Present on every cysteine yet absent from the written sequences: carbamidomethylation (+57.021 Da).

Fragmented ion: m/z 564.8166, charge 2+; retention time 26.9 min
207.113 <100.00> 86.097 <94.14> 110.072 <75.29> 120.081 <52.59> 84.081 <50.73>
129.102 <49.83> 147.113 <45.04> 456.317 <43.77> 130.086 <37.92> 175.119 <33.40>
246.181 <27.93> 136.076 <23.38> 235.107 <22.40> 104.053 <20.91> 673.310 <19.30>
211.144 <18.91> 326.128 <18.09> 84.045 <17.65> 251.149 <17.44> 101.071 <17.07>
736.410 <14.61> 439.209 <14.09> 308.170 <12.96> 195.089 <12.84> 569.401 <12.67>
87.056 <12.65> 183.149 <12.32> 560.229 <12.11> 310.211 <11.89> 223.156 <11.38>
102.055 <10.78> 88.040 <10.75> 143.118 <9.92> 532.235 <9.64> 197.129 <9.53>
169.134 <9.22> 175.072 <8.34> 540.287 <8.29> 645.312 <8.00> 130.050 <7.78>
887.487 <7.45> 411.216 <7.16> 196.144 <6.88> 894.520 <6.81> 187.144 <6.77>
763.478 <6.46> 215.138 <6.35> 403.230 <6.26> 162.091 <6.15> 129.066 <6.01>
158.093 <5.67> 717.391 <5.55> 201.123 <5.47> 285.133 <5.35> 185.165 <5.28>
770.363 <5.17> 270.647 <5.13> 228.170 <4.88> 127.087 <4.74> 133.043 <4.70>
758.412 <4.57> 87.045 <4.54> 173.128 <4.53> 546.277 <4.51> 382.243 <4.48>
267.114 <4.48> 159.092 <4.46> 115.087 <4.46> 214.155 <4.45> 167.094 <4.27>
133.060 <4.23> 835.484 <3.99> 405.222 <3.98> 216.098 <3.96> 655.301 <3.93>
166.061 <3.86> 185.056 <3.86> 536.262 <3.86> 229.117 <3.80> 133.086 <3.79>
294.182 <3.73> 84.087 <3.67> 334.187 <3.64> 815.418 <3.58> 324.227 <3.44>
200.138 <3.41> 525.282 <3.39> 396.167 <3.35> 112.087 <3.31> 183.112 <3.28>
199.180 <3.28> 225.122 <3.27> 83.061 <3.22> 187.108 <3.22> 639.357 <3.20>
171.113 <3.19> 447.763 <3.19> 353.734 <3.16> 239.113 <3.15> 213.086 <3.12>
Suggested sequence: SFMGHLPIVK
Posterior probability: 0.99
Modified residues: none; Formula: C53H85N13O12S; Matched intensity: 68%; Residues whose order the peaks leave open: S1-F2
Peaks accounted for:
a2	207.113
imm(L/I)	86.097
imm(H)	110.072
imm(F)	120.081
imm(K-NH3)	84.081
y1-H2O	129.102
y1	147.113
y4	456.317
y1-NH3	130.086
y2	246.181
b2	235.107
imm(M)	104.053
b6	673.310
internal LP	211.144
internal MGH	326.128
internal HL	251.149
internal MGHL	439.209
internal GHL	308.170
internal GH	195.089
y5	569.401
internal LP-CO	183.149
b5	560.229
internal PIV	310.211
internal HL-CO	223.156
a5	532.235
a6	645.312
y8	894.520
y7	763.478
b7	770.363
y2-H2O	228.170
y7++	382.243
internal GH-CO	167.094
internal GHLP	405.222
b6-H2O	655.301
internal LPI	324.227
y8++	447.763
y6++	353.734

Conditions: Proteins were cut into peptides with trypsin. Spectra were recorded on Q Exactive HF using HCD fragmentation.